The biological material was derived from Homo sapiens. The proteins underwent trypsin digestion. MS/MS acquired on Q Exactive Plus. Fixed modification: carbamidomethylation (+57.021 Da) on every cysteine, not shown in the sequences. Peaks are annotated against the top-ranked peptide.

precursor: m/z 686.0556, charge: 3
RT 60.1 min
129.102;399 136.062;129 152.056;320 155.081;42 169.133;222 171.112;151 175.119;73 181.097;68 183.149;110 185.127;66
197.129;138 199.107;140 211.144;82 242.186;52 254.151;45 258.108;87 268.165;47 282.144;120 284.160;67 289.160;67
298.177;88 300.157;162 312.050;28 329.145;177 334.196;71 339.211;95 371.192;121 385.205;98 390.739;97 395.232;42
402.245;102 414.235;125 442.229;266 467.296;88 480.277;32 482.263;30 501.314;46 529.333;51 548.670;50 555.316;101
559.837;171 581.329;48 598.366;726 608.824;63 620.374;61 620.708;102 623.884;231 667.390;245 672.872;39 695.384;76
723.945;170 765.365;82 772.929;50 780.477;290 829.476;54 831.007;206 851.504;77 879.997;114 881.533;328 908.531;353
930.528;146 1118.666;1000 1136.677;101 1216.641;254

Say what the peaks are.
y11-H3PO4 at 1118.666 | y5 at 598.366 | y9-H3PO4 at 908.531 | y17-H3PO4++ at 881.533 | y7-H3PO4 at 780.477 | y11 at 1216.641 | y6-H3PO4 at 667.390 | y12-H3PO4++ at 623.884 | a2 at 169.133 | y16-H3PO4++ at 831.007 | y11-H3PO4++ at 559.837 | y14-H3PO4++ at 723.945 | internal PTT at 300.157 | internal LG at 171.112 | y17++ at 930.528 | internal PT at 199.107 | b2 at 197.129 | internal PTT-H2O at 282.144 | y16++ at 879.997 | internal PL-CO at 183.149 | y3 at 402.245 | y7-H3PO4++ at 390.739 | b3 at 298.177 | y6 at 765.365 | internal PL at 211.144 | y8-H3PO4 at 851.504 | y1 at 175.119 | y6-H3PO4++ at 334.196 | internal PT-H2O at 181.097 | y2 at 289.160 | internal AI at 185.127 | y11++ at 608.824 | y15++ at 829.476 | internal IK at 242.186 | y14++ at 772.929 | b6-H2O at 581.329 | internal PLG at 268.165 | y4 at 501.314 | y12++ at 672.872

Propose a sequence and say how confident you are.
VPTTLSIKPLGAIS(ph)PVLNR
Certainty: 99%

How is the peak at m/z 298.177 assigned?
That's b3 at m/z 298.177, in other words the first 3 residues (VPT), charge 1+.

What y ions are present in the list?
y1, y2, y3, y4, y5, y6, y11, y12, y14, y15, y16 and y17.

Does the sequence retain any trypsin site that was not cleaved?
Missed sites: 0.